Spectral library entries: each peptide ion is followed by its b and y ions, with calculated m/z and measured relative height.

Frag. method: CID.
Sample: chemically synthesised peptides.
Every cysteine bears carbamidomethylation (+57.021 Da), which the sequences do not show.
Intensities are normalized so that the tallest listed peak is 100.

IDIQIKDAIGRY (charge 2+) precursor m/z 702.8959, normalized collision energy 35
229.118, 1.0 <b2>
342.202, 3.0 <b3>
395.204, 9.0 <y3>
468.269, 2.0 <y8^2+>
470.261, 10.0 <b4>
508.288, 5.0 <y4>
532.298, 4.0 <y9^2+>
579.325, 18.0 <y5>
583.345, 6.0 <b5>
588.840, 100.0 <y10^2+>
612.359, 9.0 <b11^2+>
646.354, 10.0 <y11^2+>
694.352, 16.0 <y6>
822.447, 31.0 <y7>
826.467, 8.0 <b7>
897.504, 2.0 <b8>
935.531, 21.0 <y8>
1010.588, 4.0 <b9>
1063.589, 4.0 <y9>

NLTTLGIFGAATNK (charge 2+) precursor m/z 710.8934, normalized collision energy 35
228.134, 7.0 <b2>
261.156, 5.0 <y2>
329.182, 6.0 <b3>
362.203, 18.0 <y3>
411.229, 1.0 <y8^2+>
430.230, 4.0 <b4>
433.241, 21.0 <y4>
496.282, 2.0 <y10^2+>
504.278, 14.0 <y5>
543.314, 17.0 <b5>
546.806, 2.0 <y11^2+>
561.299, 48.0 <y6>
597.330, 10.0 <y12^2+>
600.335, 7.0 <b6>
653.872, 10.0 <y13^2+>
821.452, 18.0 <y8>
860.488, 22.0 <b8>
878.473, 100.0 <y9>
917.509, 8.0 <b9>
988.546, 15.0 <b10>
991.557, 24.0 <y10>
1059.583, 19.0 <b11>
1092.605, 29.0 <y11>
1160.631, 7.0 <b12>
1193.652, 36.0 <y12>
1274.674, 4.0 <b13>

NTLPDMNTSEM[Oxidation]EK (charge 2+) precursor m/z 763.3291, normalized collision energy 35
216.098, 1.0 <b2>
329.182, 11.0 <b3>
423.191, 2.0 <y3>
552.233, 2.0 <y4>
599.242, 26.0 <y10^2+>
639.265, 3.0 <y5>
655.784, 30.0 <y11^2+>
672.302, 2.0 <b6>
706.308, 2.0 <y12^2+>
740.313, 4.0 <y6>
854.356, 5.0 <y7>
985.396, 3.0 <y8>
1100.423, 2.0 <y9>
1197.476, 100.0 <y10>
1310.560, 6.0 <y11>
1379.545, 1.0 <b12>